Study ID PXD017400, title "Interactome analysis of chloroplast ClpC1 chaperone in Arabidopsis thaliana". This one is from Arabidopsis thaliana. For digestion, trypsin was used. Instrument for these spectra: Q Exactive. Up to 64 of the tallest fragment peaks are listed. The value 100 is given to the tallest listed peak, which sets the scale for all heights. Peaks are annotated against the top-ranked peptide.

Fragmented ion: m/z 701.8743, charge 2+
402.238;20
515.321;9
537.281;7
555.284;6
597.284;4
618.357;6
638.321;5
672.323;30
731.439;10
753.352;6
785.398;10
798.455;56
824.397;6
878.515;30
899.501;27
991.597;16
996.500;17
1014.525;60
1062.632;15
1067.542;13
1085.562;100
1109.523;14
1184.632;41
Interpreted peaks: y4 at 402.238, y5 at 515.321, y7 at 798.455, y8 at 899.501, y9 at 1014.525, y10 at 1085.562, y11 at 1184.632, y10-H2O at 1067.542
First choice: FAVADTPWISAPK
P(correct): 0.99
Theoretical neutral mass: 1401.7293 Da
Intensity explained: 64%
Bonds covered: 7 of 12
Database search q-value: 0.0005
Order not shown by the fragments: F1-A2, P7-W8, S10-K13
Probable co-eluting peptide: VNQAIFLLTTGAR/2 at m/z 702.41, with y6 at 618.357, y7 at 731.439, y8 at 878.515, y9 at 991.597, y10 at 1062.632